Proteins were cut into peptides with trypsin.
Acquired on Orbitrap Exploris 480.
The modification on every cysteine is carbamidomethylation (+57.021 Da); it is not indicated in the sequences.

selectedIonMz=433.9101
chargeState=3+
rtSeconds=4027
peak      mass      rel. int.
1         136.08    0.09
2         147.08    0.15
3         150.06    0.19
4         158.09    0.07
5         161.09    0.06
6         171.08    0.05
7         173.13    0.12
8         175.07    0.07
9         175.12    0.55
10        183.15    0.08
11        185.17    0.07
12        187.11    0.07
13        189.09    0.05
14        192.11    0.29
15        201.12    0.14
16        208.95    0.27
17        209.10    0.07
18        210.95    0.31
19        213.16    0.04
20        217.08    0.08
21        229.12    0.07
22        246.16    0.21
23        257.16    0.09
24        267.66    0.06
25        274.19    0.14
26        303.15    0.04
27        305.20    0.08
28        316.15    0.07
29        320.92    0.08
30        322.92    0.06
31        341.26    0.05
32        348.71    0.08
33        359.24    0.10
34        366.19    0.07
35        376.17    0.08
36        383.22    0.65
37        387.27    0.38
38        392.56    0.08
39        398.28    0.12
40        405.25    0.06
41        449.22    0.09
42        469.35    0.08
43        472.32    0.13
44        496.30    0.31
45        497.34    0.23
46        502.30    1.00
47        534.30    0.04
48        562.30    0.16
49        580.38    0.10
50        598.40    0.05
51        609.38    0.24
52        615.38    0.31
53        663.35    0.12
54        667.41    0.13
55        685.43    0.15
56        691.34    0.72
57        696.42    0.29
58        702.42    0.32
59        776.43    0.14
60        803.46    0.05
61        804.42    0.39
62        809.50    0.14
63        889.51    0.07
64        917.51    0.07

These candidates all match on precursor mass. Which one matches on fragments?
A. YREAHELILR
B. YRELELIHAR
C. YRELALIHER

B.

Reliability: 99%
Matched peaks:
y1 175.12
y2 246.16
y3 383.22
y3^2+ 192.11
y4 496.30
y5 609.38
y5^2+ 305.20
b3 449.22
b4 562.30
b5 691.34
b6 804.42
b7 917.51
y1-17 158.09
y3-17 366.19
b2-17 303.15
a4 534.30
a5 663.35
a6 776.43
a7 889.51
immonium Y 136.08
Likely also present: KVIGVTSLDIVR (3+, m/z 433.94): y2 274.19, b3 341.26, y3 387.27, b4 398.28, b5 497.34, y4 502.30, b6 598.40, y5 615.38, b7 685.43, y6 702.42, y7 803.46